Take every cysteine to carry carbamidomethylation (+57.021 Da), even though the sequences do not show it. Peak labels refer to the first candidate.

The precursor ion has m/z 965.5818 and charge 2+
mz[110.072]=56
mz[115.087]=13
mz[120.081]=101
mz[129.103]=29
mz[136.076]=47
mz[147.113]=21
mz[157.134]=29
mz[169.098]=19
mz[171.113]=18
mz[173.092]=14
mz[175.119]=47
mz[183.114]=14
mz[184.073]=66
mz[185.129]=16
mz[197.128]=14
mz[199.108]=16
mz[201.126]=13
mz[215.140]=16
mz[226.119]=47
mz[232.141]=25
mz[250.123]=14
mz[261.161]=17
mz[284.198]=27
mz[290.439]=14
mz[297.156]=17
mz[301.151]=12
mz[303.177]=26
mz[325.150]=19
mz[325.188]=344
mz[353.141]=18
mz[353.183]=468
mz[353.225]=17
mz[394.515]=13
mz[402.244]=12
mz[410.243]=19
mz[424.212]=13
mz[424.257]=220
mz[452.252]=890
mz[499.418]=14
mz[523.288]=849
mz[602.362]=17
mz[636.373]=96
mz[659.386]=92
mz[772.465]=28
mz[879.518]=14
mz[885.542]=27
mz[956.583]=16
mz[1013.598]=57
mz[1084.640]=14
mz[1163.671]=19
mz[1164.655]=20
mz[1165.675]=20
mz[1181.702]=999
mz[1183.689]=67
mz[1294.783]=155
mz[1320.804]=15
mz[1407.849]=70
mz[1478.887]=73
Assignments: 175.12 is y1 +R; 232.14 is y2 +G; 303.18 is y3 +A; 402.24 is y4 +V; 602.36 is y6 +SL; 659.39 is y7 +G; 772.47 is y8 +L; 885.54 is y9 +L; 956.58 is y10 +A; 1013.60 is y11 +G; 1084.64 is y12 +A; 1181.70 is y13 +P; 1294.78 is y14 +L; 1407.85 is y15 +L; 1478.89 is y16 +A; 353.18 is b4; 452.25 is b5 +V; 523.29 is b6 +A; 636.37 is b7 +L; 1163.67 is y13-H2O; 1164.66 is y13-NH3; 325.19 is a4; 424.26 is a5; 157.13 is internal AI-CO; 169.10 is internal PA; 171.11 is internal VA; 185.13 is internal AI; 226.12 is internal PAG; 284.20 is internal AIV; 297.16 is internal PAGA
Peptide candidates:
  (pyro)-QGAIVALLPAGALLGSLVAGR: 99%
Modified residues: cyclisation to pyroglutamate on the N-terminus | Molecular formula: C88H152N24O24 | Monoisotopic mass: 1929.1411 Da | Intensity explained: 87% | Bonds covered: 16 of 20 | Source protein: Hexose transporter HXT13 (NCU01633, Q1K4S3) | Position in protein: 81-101

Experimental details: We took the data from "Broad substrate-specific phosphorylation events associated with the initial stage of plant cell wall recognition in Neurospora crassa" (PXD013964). The analysed material came from Neurospora crassa. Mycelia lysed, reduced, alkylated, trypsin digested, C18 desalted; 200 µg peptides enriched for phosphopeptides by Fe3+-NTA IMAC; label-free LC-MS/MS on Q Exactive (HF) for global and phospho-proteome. Recorded for this sample: strain: FGSC 2489; genotype: wild type; medium: Vogel's salts, pre-grown on 2% sucrose; treatment: cellobiose; dose: 0.5%; time: 2 minute. The peptides come from proteins digested with trypsin.